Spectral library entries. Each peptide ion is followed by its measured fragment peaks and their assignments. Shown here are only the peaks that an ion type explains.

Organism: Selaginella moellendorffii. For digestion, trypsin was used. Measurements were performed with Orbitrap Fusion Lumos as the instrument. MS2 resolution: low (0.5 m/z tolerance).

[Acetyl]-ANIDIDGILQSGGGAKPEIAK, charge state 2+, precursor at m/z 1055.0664
456.40 26 b4
557.52 88 y5
569.49 42 b5
685.63 26 y6
713.53 44 y15^2 or a7
741.55 75 b7
827.90 100 y17^2
852.73 25 y9-H2O
854.58 64 b8
885.38 33 y18^2
941.94 31 y19^2
967.76 25 b9
1014.97 99 y11
1015.85 73 y11 13C
1095.63 27 b10
1125.75 29 y12-NH3
1142.85 56 y12
1256.04 61 y13
1426.08 54 y15
1427.21 43 y15 13C
1541.20 48 y16
1542.17 49 y16 13C
Confidence: 0.99

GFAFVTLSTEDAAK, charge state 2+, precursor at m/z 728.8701
276.19 7 b3
404.31 7 y4
423.29 10 b4
494.40 14 a5
522.44 27 b5
523.49 5 b5 13C
533.38 8 y5
534.45 3 y5 13C
591.56 6 y11^2
605.39 5 b6-H2O
623.49 19 b6
624.53 5 b6 13C
627.01 4 y12^2
634.45 26 y6
635.36 5 y6 13C
703.52 5 y7-H2O
718.52 26 b7-H2O
719.34 10 b7-H2O 13C
720.09 22 precursor-H2O^2
721.50 71 y7
722.49 12 y7 13C
736.58 8 b7
805.62 13 b8-H2O
806.66 4 b8-H2O 13C
823.68 11 b8
824.78 5 b8 13C
834.60 36 y8
835.66 10 y8 13C
906.71 4 b9-H2O
917.68 6 y9-H2O
924.71 3 b9
935.65 100 y9
936.65 33 y9 13C
1034.75 45 y10
1053.74 5 b10
1168.82 4 b11
1181.85 14 y11
1182.83 8 y11 13C
1239.83 5 b12
1240.85 3 b12 13C
1252.89 4 y12
1292.89 4 b13-H2O
Confidence: 0.99

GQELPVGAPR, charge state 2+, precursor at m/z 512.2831
186.12 8 b2
272.26 7 y2
315.27 10 b3
400.31 11 y4
411.32 5 b4-NH3
428.29 30 b4
503.68 100 precursor-H2O^2
596.43 77 y6
597.40 30 y6 13C
624.49 8 b6
709.58 21 y7
710.63 6 y7 13C
752.52 10 b8
838.68 30 y8
Confidence: 0.99